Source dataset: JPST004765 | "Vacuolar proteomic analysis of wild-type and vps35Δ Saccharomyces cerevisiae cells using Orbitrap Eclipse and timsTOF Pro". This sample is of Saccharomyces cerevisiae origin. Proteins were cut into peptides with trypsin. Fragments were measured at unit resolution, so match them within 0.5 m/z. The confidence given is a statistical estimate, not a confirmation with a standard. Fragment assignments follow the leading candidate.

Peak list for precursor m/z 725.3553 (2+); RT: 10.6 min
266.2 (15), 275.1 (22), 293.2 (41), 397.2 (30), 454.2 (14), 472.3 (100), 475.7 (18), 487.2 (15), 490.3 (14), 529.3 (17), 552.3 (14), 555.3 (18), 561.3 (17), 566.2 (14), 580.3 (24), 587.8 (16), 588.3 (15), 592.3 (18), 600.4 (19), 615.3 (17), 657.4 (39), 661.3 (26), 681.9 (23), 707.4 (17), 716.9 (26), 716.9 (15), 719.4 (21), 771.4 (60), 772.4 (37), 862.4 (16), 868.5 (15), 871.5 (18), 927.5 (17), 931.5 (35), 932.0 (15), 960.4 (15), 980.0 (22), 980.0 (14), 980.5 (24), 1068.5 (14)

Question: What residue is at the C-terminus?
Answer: That is arginine (R).

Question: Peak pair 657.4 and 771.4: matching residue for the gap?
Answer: A residue mass of 114.0, that of asparagine (N), matches the observed gap of 114.0.

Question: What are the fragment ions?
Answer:
472.3 y4
600.4 y5 +Q
657.4 y6 +G
771.4 y7 +N
927.5 y9 +GV
293.2 b2 +EY
580.3 b5 +TEG
275.1 b2-H2O
661.3 b6-H2O
960.4 b9-H2O
552.3 a5
772.4 y7 M+1

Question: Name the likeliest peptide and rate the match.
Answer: EYTEGVNGQPSIR
Estimated probability: 0.90

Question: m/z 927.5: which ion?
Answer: What appears at m/z 927.5 is y9, namely the last 9 residues (GVNGQPSIR), charge 1+.